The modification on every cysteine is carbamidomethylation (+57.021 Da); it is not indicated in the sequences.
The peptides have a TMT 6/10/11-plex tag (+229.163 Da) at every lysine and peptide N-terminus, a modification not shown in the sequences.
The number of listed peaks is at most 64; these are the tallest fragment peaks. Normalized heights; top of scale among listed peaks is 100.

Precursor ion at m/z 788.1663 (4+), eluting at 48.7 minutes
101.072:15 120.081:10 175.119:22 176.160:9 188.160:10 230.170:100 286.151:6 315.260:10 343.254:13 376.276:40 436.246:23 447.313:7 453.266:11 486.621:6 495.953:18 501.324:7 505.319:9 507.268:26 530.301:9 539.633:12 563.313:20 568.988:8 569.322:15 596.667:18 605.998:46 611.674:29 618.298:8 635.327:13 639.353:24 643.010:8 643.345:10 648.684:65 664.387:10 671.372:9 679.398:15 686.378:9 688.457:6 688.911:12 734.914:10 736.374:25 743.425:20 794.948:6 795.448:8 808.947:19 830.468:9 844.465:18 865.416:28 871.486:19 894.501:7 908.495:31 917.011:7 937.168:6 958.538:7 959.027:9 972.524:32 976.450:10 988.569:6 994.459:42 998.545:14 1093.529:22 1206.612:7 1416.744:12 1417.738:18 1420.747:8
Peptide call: RLQEDKEQMAQQLVEETQGFQR
Posterior probability: 99%
Modifications: only the fixed ones; Molecular formula: C128[13C]8H223N37[15N]2O44S; Calculated monoisotopic mass: 3148.6341 Da; Precursor mass error: +0.6 ppm; Explained intensity: 64%; Bonds covered: 14 of 21; From protein: Plectin (Plec, Q9QXS1); Neutral mass: 3148.636 Da; Order taken from the database: R1-D5, K6-E7, G19-Q21
Peak annotations:
101.072 15 imm. Q
120.081 10 imm. F
175.119 22 y1
176.160 9 unknown
188.160 10 unknown
230.170 100 intact tag
286.151 6 y2-17
315.260 10 unknown
343.254 13 unknown
376.276 40 unknown
436.246 23 b5^2
447.313 7 unknown
453.266 11 b7^3
486.621 6 unknown
495.953 18 b8^3
501.324 7 unknown
505.319 9 unknown
507.268 26 y4
530.301 9 unknown
539.633 12 b9^3
563.313 20 b10^3
568.988 8 unknown
569.322 15 unknown
596.667 18 unknown
605.998 46 b11^3
611.674 29 unknown
618.298 8 y5-17
635.327 13 y5
639.353 24 unknown
643.010 8 unknown
643.345 10 unknown
648.684 65 b12^3
664.387 10 unknown
671.372 9 unknown
679.398 15 b7^2
686.378 9 b13^3
688.457 6 unknown
688.911 12 unknown
734.914 10 b8-17^2
736.374 25 y6
743.425 20 b8^2
794.948 6 unknown
795.448 8 unknown
808.947 19 b9^2
830.468 9 unknown
844.465 18 b10^2
865.416 28 y7
871.486 19 b5
894.501 7 unknown
908.495 31 b11^2
917.011 7 unknown
937.168 6 unknown
958.538 7 unknown
959.027 9 unknown
972.524 32 b12^2
976.450 10 y8-18
988.569 6 unknown
994.459 42 y8
998.545 14 unknown
1093.529 22 y9
1206.612 7 y10
1416.744 12 unknown
1417.738 18 unknown
1420.747 8 unknown

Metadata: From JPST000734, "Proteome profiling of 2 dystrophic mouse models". Sample source (organism): Mus musculus. The digestion used trypsin. Acquired on Q Exactive with HCD.